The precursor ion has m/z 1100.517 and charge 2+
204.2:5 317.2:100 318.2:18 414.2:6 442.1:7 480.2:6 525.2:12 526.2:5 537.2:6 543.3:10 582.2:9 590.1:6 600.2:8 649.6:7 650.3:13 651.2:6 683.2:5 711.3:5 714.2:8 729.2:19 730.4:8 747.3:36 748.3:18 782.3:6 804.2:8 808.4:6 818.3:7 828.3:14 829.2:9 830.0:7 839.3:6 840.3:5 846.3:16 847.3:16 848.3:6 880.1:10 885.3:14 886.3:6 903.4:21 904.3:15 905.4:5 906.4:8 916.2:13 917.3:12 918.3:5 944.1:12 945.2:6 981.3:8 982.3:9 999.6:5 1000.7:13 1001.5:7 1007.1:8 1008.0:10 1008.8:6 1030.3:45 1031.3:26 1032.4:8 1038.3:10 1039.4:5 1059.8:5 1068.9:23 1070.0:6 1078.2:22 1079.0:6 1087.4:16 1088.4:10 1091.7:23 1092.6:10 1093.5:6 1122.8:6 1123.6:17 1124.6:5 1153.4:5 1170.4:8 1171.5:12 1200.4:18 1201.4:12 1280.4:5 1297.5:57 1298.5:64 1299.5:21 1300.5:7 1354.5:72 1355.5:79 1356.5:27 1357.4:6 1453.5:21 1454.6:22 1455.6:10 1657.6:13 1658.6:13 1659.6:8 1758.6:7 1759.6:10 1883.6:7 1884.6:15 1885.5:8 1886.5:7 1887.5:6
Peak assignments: y2 = 204.2, y3 = 317.2, y4 = 480.2, y5 = 537.2, y6 = 650.3, y8 = 804.2, y10 = 1030.3, y11 = 1087.4, y12 = 1200.4, y13 = 1297.5, y14 = 1354.5, y17 = 1657.6, y18 = 1758.6, y18^2+ = 880.1, y20^2+ = 944.1, b5 = 442.1, b6 = 543.3, b7 = 600.2, b9 = 846.3, b10 = 903.4, b13 = 1170.4, b20 = 1883.6, y13-NH3 = 1280.4, b6-H2O = 525.2, b7-H2O = 582.2, b9-H2O = 828.3, b10-H2O = 885.3, b11-H2O = 982.3, a5 = 414.2, a9 = 818.3, b8-H2O or y7-H2O = 729.2, y7 or b8 = 747.3, y21^2+ or b11 = 1000.7, y15 or b16 = 1453.5, precursor-H2O^2+ = 1091.7, b6-H2O isotope = 526.2, y6 isotope = 651.2, b9-H2O isotope = 829.2, b10-H2O isotope = 886.3, b10 isotope = 904.3, y10 isotope = 1031.3, y11 isotope = 1088.4, y12 isotope = 1201.4, y17 isotope = 1658.6, y18 isotope = 1759.6
Proposed peptide: EALGATGM(+15.99)VGPP(+15.99)GP(+15.99)P(+15.99)GPP(+15.99)GYP(+15.99)GK [85%]; else anything else [15%]
PTMs: oxidation on M8, oxidation on P12, oxidation on P14, oxidation on P15, oxidation on P18 and oxidation on P21
Theoretical neutral mass: 2199.0154 Da
Explained intensity: 54%
Cleavages seen: 15 of 22
Observed mass: 2199.019 Da

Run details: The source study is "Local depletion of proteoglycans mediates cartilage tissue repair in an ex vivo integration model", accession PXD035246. The sample was sourced from Sus scrofa domesticus. Explants homogenized in Tris with inhibitors, reduced with DTT, alkylated with iodoacetamide, GuHCl resuspension, trypsin digestion, C18 SPE; nanoLC on 50 cm EASY-Spray C18, 60 min gradient, Orbitrap Fusion Lumos DDA with CID ion-trap MS2. Digestion protease: trypsin. Spectra were acquired by HCD fragmentation; the instrument was Orbitrap Fusion Lumos. Fragment m/z values are accurate only to about 0.5.